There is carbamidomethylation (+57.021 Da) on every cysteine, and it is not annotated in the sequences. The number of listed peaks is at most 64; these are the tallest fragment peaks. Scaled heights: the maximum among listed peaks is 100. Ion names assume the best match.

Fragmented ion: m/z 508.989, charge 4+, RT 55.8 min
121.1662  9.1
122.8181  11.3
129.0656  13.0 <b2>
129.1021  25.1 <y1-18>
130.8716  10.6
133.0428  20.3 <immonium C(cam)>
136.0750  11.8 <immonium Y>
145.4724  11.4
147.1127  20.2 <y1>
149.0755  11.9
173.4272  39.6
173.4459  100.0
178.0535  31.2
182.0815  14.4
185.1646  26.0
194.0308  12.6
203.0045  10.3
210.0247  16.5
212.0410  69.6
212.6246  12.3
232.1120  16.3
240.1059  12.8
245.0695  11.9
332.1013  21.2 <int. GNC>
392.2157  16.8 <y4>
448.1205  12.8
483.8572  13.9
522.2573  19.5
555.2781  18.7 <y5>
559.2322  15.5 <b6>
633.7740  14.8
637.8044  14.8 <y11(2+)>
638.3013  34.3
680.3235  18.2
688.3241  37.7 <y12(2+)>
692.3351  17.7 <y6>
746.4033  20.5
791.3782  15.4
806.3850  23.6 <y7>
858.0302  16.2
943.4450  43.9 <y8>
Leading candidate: GAVGNCVTTMVHNHYASSK (0.99)
Modified residues: only the fixed ones
Calculated mass: 2031.9255 Da
Matched intensity: 34%
Bond coverage: 10 of 18
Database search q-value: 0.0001
Protein match: Centrosomal protein of 131 kDa (Cep131, Q62036)
Protein's organism: Mus musculus
Neutral mass: 2031.927 Da
Order not shown by the fragments: G1-A2, V3-C6, T9-V11, A16-S18

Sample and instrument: The sample was taken from Mus musculus. Sample conditions: material: testis lysate; treatment: SLX/SLXL1 antibody immunoprecipitation. Digestion: trypsin. Fragmentation used: HCD.